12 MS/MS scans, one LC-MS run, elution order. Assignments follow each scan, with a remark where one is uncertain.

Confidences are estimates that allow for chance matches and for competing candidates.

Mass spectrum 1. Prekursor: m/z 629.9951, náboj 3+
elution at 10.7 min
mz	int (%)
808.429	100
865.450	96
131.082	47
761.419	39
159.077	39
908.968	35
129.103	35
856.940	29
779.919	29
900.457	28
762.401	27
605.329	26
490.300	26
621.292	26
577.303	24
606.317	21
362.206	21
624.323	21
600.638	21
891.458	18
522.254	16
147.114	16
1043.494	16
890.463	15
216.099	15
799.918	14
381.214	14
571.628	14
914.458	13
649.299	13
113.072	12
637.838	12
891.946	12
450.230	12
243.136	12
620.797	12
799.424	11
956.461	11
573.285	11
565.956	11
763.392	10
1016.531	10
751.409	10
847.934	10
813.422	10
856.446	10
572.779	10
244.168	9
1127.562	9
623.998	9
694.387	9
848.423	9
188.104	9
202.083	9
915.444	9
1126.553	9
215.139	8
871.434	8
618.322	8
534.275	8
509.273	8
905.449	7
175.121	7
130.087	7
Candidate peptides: no peptide assigned

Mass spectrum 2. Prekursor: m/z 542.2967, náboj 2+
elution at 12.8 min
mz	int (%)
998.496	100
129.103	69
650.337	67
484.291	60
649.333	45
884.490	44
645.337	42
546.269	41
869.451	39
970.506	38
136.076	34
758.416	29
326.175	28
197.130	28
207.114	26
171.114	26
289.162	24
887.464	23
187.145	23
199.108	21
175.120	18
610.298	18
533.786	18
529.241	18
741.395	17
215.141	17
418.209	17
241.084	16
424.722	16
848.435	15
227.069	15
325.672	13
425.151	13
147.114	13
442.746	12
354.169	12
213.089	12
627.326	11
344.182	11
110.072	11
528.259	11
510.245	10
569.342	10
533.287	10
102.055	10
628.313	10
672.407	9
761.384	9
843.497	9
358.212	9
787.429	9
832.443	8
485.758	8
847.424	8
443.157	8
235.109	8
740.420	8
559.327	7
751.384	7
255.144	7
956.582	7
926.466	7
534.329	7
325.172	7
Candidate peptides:
1. ITE(-18.01)LVQEGGR	0.70
2. IT(-18.01)ELVQEGGR	0.15
Same sequence; the site is what is uncertain.
Assigned peaks for the first candidate:
102.055: imm. E
175.120: y1
187.145: a2
197.130: b2-H2O
215.141: b2
289.162: y3
326.175: b3
418.209: y4
485.758: y9(2+)
528.259: y5-H2O
529.241: y5-NH3
533.287: parent-H2O(2+)
533.786: parent-NH3(2+)
546.269: y5
627.326: y6-H2O
628.313: y6-NH3
645.337: y6
740.420: y7-H2O
741.395: y7-NH3
758.416: y7
869.451: y8
970.506: y9

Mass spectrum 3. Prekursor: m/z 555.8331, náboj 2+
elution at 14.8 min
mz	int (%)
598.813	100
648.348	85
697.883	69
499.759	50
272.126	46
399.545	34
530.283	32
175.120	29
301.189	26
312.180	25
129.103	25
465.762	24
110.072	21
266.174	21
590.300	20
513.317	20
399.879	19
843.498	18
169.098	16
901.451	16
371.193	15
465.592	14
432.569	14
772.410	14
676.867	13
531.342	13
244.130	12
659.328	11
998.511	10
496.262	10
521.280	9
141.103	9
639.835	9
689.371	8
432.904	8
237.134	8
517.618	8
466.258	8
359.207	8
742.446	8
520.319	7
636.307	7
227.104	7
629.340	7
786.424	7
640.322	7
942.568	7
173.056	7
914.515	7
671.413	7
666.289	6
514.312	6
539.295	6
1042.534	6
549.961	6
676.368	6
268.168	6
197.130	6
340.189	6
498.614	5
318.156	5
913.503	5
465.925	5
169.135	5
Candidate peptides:
1. APVTAGTVLPGK	0.90
Assigned peaks:
129.103: y1-H2O
141.103: a2
169.098: b2
268.168: b3
301.189: y3
520.319: y11(2+)
671.413: y7
742.446: y8
843.498: y9
942.568: y10

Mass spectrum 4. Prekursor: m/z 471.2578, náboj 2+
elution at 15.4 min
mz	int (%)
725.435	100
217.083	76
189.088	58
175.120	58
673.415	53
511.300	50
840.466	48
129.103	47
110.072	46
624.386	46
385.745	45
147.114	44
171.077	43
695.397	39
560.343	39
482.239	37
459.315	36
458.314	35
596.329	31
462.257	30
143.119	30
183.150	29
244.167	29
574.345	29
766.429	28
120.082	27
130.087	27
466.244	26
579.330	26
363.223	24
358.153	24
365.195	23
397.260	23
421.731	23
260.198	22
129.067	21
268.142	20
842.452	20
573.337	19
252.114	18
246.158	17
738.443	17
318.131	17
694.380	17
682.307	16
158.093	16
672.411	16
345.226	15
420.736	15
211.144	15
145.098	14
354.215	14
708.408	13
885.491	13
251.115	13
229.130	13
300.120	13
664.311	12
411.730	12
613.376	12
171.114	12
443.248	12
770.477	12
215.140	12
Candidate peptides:
1. TDTLNHIK	0.99
Assigned peaks:
110.072: imm. H
129.103: y1-H2O
130.087: y1-NH3
147.114: y1
189.088: a2
217.083: b2
260.198: y2
300.120: b3-H2O
318.131: b3
354.215: y6-H2O(2+)
363.223: y6(2+)
365.195: int(LNH)
397.260: y3
411.730: y7-H2O(2+)
420.736: y7(2+)
462.257: parent-H2O(2+)
466.244: int(TLNH)
511.300: y4
624.386: y5
664.311: b6-H2O
708.408: y6-NH3
725.435: y6
840.466: y7

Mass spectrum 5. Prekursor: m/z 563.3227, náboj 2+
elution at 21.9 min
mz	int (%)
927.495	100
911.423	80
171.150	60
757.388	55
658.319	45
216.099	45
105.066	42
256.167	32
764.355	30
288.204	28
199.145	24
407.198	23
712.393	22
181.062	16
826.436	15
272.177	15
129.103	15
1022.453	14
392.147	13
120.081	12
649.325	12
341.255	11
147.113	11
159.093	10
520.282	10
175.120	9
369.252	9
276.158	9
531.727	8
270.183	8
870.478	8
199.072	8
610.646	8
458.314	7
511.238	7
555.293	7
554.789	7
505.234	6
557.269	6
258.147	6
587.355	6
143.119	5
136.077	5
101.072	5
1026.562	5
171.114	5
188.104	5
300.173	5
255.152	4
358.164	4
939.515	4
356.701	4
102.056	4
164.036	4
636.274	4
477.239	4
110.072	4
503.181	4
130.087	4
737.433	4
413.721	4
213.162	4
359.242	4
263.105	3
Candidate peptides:
1. VVGLVTD(-18.01)GDLR	0.40
2. VVGLVTDGD(-18.01)LR	0.40
Same sequence; the site is what is uncertain.
Assigned peaks for the first candidate:
171.150: a2
175.120: y1
199.145: b2
256.167: b3
270.183: int(VGL)
288.204: y2
341.255: a4
369.252: b4
557.269: y5
658.319: y6
757.388: y7
870.478: y8
927.495: y9
1026.562: y10

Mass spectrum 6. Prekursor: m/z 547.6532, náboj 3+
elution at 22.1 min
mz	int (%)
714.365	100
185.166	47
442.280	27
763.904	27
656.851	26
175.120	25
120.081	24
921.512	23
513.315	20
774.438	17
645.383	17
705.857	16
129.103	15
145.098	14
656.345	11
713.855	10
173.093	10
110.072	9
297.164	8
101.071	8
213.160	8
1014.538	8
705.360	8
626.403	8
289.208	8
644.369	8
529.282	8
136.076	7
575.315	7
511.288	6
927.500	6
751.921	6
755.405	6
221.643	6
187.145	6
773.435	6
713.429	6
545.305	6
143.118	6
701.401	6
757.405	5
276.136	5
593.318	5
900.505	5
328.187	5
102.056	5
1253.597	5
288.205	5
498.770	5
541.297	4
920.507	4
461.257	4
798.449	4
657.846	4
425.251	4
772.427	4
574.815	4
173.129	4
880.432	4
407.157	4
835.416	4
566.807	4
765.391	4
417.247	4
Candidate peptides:
1. LVGRFPAGESLAPAVR at M+1	0.90
Assigned peaks:
102.056: imm. E
120.081: imm. F
175.120: y1
185.166: a2
213.160: b2
221.643: y4(2+)
425.251: y4-NH3
442.280: y4
498.770: b10-H2O(2+)
513.315: y5
626.403: y6
713.429: y7
755.405: y15-NH3(2+)
798.449: b8
927.500: b9
1014.538: b10

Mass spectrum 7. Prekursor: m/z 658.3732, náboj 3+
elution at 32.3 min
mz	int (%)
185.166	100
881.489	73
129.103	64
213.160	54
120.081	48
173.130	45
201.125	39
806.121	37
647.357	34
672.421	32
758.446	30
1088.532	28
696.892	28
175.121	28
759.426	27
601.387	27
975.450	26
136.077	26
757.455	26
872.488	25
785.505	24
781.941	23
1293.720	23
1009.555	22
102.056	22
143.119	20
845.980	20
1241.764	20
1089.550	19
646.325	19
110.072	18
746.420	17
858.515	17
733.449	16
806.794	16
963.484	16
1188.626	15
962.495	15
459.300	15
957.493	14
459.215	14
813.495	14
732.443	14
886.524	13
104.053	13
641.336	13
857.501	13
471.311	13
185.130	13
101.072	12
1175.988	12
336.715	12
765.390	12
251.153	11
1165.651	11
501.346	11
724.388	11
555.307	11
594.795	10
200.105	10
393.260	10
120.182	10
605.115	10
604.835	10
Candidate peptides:
1. KLEESEMAGIVLAAAGVKR at M+1	0.90
Assigned peaks:
102.056: imm. E
104.053: imm. M
175.121: y1
336.715: y7(2+)
393.260: y8(2+)
459.300: y4
601.387: y6
672.421: y7
785.505: y8
975.450: b9
1088.532: b10

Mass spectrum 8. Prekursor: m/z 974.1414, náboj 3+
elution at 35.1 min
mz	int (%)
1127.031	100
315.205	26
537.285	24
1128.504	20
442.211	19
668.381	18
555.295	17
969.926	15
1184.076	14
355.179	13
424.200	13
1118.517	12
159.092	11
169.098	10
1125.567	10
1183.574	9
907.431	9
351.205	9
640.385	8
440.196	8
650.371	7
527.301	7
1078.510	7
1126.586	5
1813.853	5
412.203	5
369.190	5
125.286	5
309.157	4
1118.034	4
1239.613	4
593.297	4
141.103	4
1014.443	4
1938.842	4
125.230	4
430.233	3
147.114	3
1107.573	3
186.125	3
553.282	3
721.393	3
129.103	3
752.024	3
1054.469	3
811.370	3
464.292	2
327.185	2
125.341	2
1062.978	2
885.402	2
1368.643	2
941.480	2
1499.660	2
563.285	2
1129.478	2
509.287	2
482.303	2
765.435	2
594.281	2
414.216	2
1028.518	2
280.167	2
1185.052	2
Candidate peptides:
1. PAWSILPPNMPGYQENPSGYKYDPAK	0.99
Assigned peaks:
129.103: y1-H2O
141.103: a2
147.114: y1
159.092: imm. W
169.098: b2
309.157: int(PPN)
315.205: y3
327.185: a3
355.179: b3
414.216: a4
424.200: b4-H2O
430.233: y4
440.196: int(PPNM)
442.211: b4
527.301: a5
537.285: b5-H2O
555.295: b5
563.285: y10(2+)
593.297: y5
640.385: a6
650.371: b6-H2O
668.381: b6
721.393: y6
765.435: b7
907.431: y16(2+)
941.480: y8
1028.518: y9
1078.510: y19(2+)
1107.573: b10
1118.517: y20-NH3(2+)
1125.567: y10
1127.031: y20(2+)
1183.574: y21(2+)
1184.076: y21(2+) M+1
1239.613: y11
1368.643: y12
1813.853: y16

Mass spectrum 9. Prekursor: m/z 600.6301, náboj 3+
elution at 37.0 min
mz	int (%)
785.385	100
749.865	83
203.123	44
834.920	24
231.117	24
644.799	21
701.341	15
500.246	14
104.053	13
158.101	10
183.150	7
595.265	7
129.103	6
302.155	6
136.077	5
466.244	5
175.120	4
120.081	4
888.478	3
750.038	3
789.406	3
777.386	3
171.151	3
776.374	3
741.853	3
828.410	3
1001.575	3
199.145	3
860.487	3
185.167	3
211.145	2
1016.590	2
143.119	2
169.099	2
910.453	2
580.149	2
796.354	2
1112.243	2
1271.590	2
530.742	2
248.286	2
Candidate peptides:
1. MVAPIVEELSNEYAGR and a sodium ion in place of a proton (+21.982 Da), position not fixed by the fragments	0.90
Assigned peaks:
104.053: imm. M
136.077: imm. Y
169.099: int(AP)
175.120: y1
183.150: int(PI-CO)
203.123: a2
211.145: int(PI)
231.117: b2
302.155: b3
466.244: y4
500.246: y13(3+)
530.742: y9(2+)
595.265: y10(2+)
644.799: y11(2+)
701.341: y12(2+)
749.865: y13(2+)
776.374: y14-H2O(2+)
785.385: y14(2+)
834.920: y15(2+)

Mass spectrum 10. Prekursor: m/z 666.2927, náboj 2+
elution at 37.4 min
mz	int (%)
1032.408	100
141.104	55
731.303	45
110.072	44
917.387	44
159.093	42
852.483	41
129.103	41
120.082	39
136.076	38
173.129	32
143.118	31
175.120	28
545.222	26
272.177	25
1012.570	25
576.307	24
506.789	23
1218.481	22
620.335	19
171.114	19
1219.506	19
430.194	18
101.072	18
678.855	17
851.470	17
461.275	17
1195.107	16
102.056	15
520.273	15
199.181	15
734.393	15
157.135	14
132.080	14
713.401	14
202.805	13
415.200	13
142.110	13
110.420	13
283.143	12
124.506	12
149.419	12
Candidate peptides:
1. IWDWWDEN(-17.03)GK	0.70
Assigned peaks:
102.056: imm. E
129.103: y1-H2O
159.093: imm. W
272.177: a2
283.143: y3-H2O
415.200: b3
430.194: y4
545.222: y5
731.303: y6
917.387: y7
1032.408: y8
1218.481: y9

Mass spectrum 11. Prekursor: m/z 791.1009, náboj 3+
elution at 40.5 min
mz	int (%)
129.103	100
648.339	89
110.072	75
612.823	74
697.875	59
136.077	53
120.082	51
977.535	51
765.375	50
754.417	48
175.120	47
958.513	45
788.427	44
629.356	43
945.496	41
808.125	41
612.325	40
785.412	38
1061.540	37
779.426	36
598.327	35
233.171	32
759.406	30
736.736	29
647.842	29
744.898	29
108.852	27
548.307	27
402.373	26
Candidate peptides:
1. LRQFQDLGHQAVIVIGDFTGR at M+1	0.35
Assigned peaks:
110.072: imm. H
120.082: imm. F
175.120: y1
612.325: b10(2+)
612.823: b10(2+) M+1
629.356: y12-H2O(2+)
647.842: b11(2+)
648.339: b11(2+) M+1
697.875: y13-H2O(2+)
744.898: b13-H2O(2+)
765.375: y7
958.513: b8
977.535: y9
1061.540: b19-NH3(2+)

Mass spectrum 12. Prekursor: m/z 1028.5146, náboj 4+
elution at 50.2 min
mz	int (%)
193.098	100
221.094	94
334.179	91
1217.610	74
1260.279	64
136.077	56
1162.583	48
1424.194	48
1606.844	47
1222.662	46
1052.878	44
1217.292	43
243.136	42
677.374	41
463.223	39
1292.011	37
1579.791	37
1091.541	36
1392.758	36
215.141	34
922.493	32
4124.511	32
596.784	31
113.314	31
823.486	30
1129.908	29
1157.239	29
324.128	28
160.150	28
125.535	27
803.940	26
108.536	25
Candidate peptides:
1. GYLEYTDLPLVSHDFN(-17.03)GNQASSIVDGLSTIMLGDKMVK	0.15
2. GYLEYTDLPLVSHDFNGN(-17.03)QASSIVDGLSTIMLGDKMVK	0.15
3. GYLEYTDLPLVSHDFNGNQ(-17.03)ASSIVDGLSTIMLGDKMVK	0.05
Same sequence; the site is what is uncertain.
Assigned peaks for the first candidate:
136.077: imm. Y
193.098: a2
215.141: int(TI)
221.094: b2
243.136: int(LE)
334.179: b3
463.223: b4
677.374: y6
803.940: y15(2+)
1052.878: y30(3+)
1162.583: y33(3+)
1222.662: y11
1392.758: y13
1424.194: y27(2+)
1606.844: y15

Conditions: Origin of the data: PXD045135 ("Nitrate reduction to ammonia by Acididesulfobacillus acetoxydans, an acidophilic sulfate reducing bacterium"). The specimen is from Acididesulfobacillus acetoxydans. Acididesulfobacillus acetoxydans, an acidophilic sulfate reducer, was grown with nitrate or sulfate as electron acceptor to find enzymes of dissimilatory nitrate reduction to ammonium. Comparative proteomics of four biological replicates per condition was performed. enzyme=trypsin. Run on Orbitrap Exploris 480, fragmented with HCD.